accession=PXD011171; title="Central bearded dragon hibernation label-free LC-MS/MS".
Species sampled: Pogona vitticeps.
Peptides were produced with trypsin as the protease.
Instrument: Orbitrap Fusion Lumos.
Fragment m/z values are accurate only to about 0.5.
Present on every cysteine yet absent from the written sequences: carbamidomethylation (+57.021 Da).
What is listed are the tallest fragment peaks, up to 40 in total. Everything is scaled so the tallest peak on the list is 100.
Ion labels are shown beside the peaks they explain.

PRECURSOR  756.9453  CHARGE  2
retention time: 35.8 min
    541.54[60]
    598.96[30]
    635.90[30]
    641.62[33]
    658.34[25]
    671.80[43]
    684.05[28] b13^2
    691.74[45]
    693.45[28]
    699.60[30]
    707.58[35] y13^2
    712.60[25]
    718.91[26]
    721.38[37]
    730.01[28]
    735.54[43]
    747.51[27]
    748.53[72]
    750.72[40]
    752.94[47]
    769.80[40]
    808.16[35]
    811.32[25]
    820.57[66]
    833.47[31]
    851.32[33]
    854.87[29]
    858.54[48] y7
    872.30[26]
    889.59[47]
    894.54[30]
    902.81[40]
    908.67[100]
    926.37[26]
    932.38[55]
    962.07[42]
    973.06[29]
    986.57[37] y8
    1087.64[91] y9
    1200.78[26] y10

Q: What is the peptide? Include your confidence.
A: VAAAITKNNDLVRK
Match confidence: near certain

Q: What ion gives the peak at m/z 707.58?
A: m/z 707.58 is assigned as y13^2, that is, the last 13 residues (AAAITKNNDLVRK), charge 2+.

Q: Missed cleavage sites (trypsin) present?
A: Missed after K7 and R13; count 2.

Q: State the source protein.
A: Tropomodulin-2 (LOC110077226, A0A6J0TB30), residues 329 to 342.

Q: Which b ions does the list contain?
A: b13.